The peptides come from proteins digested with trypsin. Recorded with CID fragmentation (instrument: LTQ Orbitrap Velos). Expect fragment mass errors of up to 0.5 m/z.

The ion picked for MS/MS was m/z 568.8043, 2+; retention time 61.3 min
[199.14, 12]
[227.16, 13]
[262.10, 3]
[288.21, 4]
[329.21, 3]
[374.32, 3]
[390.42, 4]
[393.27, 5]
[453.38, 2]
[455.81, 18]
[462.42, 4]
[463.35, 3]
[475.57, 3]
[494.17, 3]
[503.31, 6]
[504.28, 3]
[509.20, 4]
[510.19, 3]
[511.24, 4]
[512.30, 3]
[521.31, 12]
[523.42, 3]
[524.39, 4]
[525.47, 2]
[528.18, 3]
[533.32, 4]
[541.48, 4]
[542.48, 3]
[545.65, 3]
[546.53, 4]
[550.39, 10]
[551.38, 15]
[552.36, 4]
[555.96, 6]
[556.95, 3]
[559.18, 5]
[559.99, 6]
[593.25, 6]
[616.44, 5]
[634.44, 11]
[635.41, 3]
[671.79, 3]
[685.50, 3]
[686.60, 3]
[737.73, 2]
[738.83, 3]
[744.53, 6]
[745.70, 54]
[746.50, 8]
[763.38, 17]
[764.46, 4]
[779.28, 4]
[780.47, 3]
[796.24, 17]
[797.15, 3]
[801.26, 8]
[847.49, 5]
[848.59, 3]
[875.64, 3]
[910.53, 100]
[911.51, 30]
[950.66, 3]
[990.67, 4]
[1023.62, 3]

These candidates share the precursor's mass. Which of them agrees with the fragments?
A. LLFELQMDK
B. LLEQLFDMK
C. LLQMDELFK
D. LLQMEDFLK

Answer: A

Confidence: high, 99%
Fragment ions:
a2+: 199.14
b2+: 227.16
b3+: 374.32
y3+: 393.27
y7++: 455.81
y4+: 521.31
y5+: 634.44
y5+ 13C: 635.41
b6+: 744.53
y6+: 763.38
y6+ 13C: 764.46
a7+: 847.49
b7+: 875.64
y7+: 910.53
y7+ 13C: 911.51
b8+: 990.67
y8+: 1023.62